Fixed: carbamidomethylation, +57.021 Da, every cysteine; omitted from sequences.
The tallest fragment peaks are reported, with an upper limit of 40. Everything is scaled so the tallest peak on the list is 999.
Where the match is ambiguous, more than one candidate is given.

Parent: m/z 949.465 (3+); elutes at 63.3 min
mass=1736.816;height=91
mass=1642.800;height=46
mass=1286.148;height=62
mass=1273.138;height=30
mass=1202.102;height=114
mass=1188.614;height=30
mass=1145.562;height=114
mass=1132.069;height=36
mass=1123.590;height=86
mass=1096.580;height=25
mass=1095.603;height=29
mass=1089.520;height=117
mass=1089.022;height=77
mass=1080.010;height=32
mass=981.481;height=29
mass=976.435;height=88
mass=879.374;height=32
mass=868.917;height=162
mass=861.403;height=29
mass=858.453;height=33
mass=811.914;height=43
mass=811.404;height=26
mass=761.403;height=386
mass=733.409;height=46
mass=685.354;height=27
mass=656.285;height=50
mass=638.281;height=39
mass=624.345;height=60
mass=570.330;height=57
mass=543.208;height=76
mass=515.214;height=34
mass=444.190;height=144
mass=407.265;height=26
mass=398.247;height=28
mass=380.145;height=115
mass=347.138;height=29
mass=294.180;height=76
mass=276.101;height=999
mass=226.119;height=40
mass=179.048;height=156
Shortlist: {"GLARPEHPPPAPTGQDDPQSQLLPAPC": "99%"}
Modified residues: only the fixed ones
Monoisotopic mass: 2845.3817 Da
Explained intensity: 77%
Species: Homo sapiens
Peak annotations:
mass=1736.816;height=91 [b17]
mass=1642.800;height=46 [?]
mass=1286.148;height=62 [b25++]
mass=1273.138;height=30 [?]
mass=1202.102;height=114 [b23++]
mass=1188.614;height=30 [?]
mass=1145.562;height=114 [b22++]
mass=1132.069;height=36 [?]
mass=1123.590;height=86 [b11]
mass=1096.580;height=25 [?]
mass=1095.603;height=29 [a11]
mass=1089.520;height=117 [b21++ isotope]
mass=1089.022;height=77 [b21++]
mass=1080.010;height=32 [b21-H2O++]
mass=981.481;height=29 [b19++]
mass=976.435;height=88 [?]
mass=879.374;height=32 [?]
mass=868.917;height=162 [b17++]
mass=861.403;height=29 [?]
mass=858.453;height=33 [b8]
mass=811.914;height=43 [?]
mass=811.404;height=26 [b16++]
mass=761.403;height=386 [b7]
mass=733.409;height=46 [a7]
mass=685.354;height=27 [?]
mass=656.285;height=50 [?]
mass=638.281;height=39 [?]
mass=624.345;height=60 [b6]
mass=570.330;height=57 [?]
mass=543.208;height=76 [?]
mass=515.214;height=34 [?]
mass=444.190;height=144 [y4]
mass=407.265;height=26 [?]
mass=398.247;height=28 [b4]
mass=380.145;height=115 [?]
mass=347.138;height=29 [y3]
mass=294.180;height=76 [?]
mass=276.101;height=999 [y2]
mass=226.119;height=40 [int(PQ)]
mass=179.048;height=156 [y1]

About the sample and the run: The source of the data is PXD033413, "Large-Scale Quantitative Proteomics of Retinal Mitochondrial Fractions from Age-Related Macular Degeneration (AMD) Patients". The sample material stems from Homo sapiens. Sample details: material: retinal pigment epithelium, organelle-enriched fraction; clinical group: no AMD (Minnesota Grading System stage 1). Proteolysis: trypsin. The spectra were recorded on Orbitrap Fusion Lumos.